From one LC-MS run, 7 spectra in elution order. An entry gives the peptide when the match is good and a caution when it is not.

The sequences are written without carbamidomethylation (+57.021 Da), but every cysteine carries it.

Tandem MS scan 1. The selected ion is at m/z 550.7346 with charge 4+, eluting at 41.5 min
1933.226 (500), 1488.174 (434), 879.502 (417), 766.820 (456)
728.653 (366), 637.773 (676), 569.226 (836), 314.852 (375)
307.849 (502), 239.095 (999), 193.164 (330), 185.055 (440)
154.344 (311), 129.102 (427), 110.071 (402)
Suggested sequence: THNSEVEEDDM[+15.9949]DK[+114.0429]HQQK
Confidence in the match: 0.55
Precursor neutral mass: 2198.909 Da
Assigned peaks: [(110.071, "H immonium"), (129.102, "y1-H2O"), (569.226, "b5"), (637.773, "y9^2+"), (766.820, "y11^2+")]

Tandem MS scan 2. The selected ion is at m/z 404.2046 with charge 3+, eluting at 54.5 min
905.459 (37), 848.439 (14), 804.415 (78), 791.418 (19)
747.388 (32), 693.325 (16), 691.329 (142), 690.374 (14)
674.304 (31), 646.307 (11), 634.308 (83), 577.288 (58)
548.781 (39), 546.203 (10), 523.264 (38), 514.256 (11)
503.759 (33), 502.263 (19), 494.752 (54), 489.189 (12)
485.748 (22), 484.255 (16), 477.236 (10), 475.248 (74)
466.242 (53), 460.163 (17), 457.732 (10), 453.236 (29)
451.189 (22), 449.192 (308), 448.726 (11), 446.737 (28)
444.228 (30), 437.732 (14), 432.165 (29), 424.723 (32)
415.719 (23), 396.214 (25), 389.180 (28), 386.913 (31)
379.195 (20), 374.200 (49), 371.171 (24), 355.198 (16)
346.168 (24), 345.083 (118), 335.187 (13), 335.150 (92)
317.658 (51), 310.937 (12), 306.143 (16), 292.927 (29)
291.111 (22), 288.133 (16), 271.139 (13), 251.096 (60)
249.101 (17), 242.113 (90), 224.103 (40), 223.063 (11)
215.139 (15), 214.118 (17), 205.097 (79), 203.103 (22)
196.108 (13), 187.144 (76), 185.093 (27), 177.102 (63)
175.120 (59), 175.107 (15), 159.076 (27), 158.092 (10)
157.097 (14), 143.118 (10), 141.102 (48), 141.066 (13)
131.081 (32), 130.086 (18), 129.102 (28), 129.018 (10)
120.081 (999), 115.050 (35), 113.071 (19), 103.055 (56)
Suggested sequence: FGTTLK[+114.0429]NCR
Confidence in the match: 0.99
Matched intensity: 61%
Cleavages seen: 7 of 8
Precursor neutral mass: 1209.592 Da
Order taken from the database: F1-G2
Assigned peaks: [(120.081, "F immonium"), (131.081, "int(GT-CO)"), (141.066, "int(GT-H2O)"), (158.092, "y1-NH3"), (159.076, "int(GT)"), (175.107, "int(TT-CO)"), (175.120, "y1"), (177.102, "a2"), (185.093, "int(TT-H2O)"), (187.144, "int(TL-CO)"), (203.103, "int(TT)"), (205.097, "b2"), (215.139, "int(TL)"), (288.133, "b3-H2O"), (306.143, "b3"), (335.150, "y2"), (346.168, "y4^2+"), (389.180, "b4-H2O"), (432.165, "y3-NH3"), (444.228, "y6-H2O^2+"), (449.192, "y3"), (453.236, "y6^2+"), (494.752, "y7-H2O^2+"), (502.263, "b5-H2O"), (503.759, "y7^2+"), (523.264, "y8-H2O^2+"), (674.304, "y4-NH3"), (691.329, "y4"), (804.415, "y5"), (905.459, "y6")]

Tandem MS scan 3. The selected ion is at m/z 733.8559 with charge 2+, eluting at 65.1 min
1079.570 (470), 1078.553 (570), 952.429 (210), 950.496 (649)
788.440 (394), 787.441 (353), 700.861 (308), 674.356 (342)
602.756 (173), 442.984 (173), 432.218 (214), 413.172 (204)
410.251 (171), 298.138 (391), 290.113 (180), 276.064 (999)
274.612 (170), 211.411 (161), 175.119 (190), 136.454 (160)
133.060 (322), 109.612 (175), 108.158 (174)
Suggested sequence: DCIQYIK[+114.0429]EQR
Confidence in the match: 0.99
Matched intensity: 46%
Cleavages seen: 7 of 9
Precursor neutral mass: 1465.697 Da
Order taken from the database: D1-C2, E8-Q9
Assigned peaks: [(175.119, "y1"), (276.064, "b2"), (432.218, "y3"), (674.356, "y4"), (787.441, "y5"), (950.496, "y6"), (1078.553, "y7")]

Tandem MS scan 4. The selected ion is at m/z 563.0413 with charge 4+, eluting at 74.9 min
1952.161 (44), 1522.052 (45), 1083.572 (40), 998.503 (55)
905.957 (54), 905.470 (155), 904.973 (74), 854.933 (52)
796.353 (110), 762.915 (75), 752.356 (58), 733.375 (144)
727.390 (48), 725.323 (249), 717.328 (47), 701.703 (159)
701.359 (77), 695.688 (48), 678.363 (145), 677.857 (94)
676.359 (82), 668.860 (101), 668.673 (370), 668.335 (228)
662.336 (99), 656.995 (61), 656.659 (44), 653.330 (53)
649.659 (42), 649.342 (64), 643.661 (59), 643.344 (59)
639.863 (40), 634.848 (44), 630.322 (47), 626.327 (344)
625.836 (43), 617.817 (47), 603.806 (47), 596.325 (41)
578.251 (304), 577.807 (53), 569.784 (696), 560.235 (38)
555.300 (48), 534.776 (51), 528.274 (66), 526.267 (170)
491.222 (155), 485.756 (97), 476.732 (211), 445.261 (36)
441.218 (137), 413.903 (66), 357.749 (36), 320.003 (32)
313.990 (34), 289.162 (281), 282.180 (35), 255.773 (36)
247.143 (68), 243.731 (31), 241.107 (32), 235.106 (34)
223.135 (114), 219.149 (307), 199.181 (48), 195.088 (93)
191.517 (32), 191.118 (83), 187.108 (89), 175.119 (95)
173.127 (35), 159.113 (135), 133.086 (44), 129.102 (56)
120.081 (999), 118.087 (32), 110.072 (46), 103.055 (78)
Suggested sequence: no reliable match
Precursor neutral mass: 2248.136 Da

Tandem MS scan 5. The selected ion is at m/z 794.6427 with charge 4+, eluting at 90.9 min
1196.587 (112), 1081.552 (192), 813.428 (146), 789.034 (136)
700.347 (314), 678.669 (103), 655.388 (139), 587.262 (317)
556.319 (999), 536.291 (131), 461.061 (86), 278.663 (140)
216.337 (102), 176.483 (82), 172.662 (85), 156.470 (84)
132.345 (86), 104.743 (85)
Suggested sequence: SGEEALIIPPDAVAVDCK[+114.0429]DPDDVVPVGQR
Confidence in the match: 0.90
Matched intensity: 71%
Cleavages seen: 7 of 28
Precursor neutral mass: 3174.542 Da
Order taken from the database: S1-L6, P9-K18, P20-V23, P25-R29
Assigned peaks: [(278.663, "y5^2+"), (556.319, "y5"), (587.262, "b6"), (655.388, "y6"), (700.347, "b7"), (813.428, "b8"), (1081.552, "y10"), (1196.587, "y11")]

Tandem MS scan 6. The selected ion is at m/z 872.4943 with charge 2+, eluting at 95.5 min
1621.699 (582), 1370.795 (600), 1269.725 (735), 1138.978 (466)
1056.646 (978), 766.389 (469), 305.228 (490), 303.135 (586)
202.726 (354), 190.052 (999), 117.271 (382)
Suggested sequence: [+42.0106]-M[+15.9949]IATGGVITGLAALK[+114.0429]R
Confidence in the match: 0.90
Matched intensity: 48%
Cleavages seen: 4 of 15
Precursor neutral mass: 1742.974 Da
Order taken from the database: T4-V7, I8-R16
Assigned peaks: [(190.052, "b1"), (303.135, "b2"), (1056.646, "y9"), (1370.795, "y13")]

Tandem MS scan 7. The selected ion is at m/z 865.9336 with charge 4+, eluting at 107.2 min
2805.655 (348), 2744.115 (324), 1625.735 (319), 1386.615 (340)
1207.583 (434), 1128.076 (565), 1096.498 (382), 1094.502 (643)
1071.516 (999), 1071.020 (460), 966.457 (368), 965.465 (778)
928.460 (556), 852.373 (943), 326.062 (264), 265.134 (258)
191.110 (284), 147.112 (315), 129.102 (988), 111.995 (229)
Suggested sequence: IVK[+114.0429]PNGEKPDEFESGISQALLELEM[+15.9949]NSDLK
Confidence in the match: 0.40
Other possibilities: IVKPNGEK[+114.0429]PDEFESGISQALLELEM[+15.9949]NSDLK - 0.20
Localization is not certain.
Precursor neutral mass: 3459.705 Da
Assigned peaks for the leading candidate: [(129.102, "y1-H2O"), (147.112, "y1"), (852.373, "y7"), (965.465, "y8"), (1071.020, "b19^2+"), (1071.516, "b19^2+ isotope"), (1094.502, "y9"), (1207.583, "y10")]

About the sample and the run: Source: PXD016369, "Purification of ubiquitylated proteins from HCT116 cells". Species: Homo sapiens. Experimental condition: strain: HCT116; material: cells; health: colon carcinoma; treatment: untreated; dose: 0 M; time: 0 min; extract: di-Gly peptide enrichment of TUBE-captured ubiquitylated proteins. Digested with trypsin. Instrument used: Q Exactive.